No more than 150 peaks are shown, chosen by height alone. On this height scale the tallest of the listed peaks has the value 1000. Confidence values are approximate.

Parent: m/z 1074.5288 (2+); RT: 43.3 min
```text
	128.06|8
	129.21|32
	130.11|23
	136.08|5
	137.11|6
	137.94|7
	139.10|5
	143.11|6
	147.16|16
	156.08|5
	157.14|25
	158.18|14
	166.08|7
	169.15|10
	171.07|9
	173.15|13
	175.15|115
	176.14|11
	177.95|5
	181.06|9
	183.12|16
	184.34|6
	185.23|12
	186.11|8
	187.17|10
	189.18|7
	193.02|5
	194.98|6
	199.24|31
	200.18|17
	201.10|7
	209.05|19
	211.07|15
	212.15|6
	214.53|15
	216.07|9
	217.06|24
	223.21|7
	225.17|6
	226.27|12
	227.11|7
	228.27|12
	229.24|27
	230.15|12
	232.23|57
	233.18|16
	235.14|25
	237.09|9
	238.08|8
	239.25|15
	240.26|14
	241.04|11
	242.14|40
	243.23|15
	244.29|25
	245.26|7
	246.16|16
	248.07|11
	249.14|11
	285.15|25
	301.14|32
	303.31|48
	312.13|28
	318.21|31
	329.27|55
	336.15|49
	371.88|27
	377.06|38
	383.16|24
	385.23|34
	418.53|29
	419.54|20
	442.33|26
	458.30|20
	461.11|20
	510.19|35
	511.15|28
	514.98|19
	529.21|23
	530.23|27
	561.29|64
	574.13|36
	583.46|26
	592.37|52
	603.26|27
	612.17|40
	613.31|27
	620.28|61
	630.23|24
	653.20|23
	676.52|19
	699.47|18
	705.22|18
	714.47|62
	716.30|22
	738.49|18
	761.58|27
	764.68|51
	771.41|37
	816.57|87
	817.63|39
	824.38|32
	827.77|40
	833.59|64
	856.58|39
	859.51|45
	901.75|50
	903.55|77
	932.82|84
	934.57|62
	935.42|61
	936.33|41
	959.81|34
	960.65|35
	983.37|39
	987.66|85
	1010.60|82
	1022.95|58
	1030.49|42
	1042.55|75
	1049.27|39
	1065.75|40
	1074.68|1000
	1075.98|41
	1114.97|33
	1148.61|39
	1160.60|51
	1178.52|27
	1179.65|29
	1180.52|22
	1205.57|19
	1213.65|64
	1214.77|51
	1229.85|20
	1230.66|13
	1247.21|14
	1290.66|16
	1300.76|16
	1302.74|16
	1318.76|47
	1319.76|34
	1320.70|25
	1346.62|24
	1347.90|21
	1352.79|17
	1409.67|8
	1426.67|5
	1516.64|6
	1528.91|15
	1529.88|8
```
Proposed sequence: GVQPTHPIAVVNC(+57.02)VDEEGAR (confidence 99%)
Mods: carbamidomethylation on C13; Elemental formula: C90H146N28O31S; Theoretical neutral mass: 2147.0430 Da; Precursor mass error: +0.0 ppm; Backbone bonds with an ion: 11 of 19; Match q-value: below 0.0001; Protein's organism: Mycolicibacterium smegmatis
Annotation: {"129.21": "a_2", "157.14": "b_2", "175.15": "y_1", "228.27": "y_2-H2O", "246.16": "y_2", "285.15": "b_3", "303.31": "y_3", "561.29": "y_5", "592.37": "a_6", "603.26": "b_6-NH3", "620.28": "b_6", "699.47": "b_7-H2O", "833.59": "y_15++", "935.42": "y_8", "936.33": "y_8 isotope", "987.66": "b_19++ or y_18-H2O++", "1065.75": "precursor-H2O++", "1148.61": "y_10", "1213.65": "b_12", "1214.77": "b_12 isotope", "1318.76": "y_12", "1319.76": "y_12 isotope", "1528.91": "y_14", "1529.88": "y_14 isotope"}

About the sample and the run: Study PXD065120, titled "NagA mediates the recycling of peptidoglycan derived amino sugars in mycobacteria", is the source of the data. The sample is from Mycolicibacterium smegmatis. Cleaved with trypsin. Run on Orbitrap Fusion. Fragment masses are of low resolution, good to about 0.5 m/z.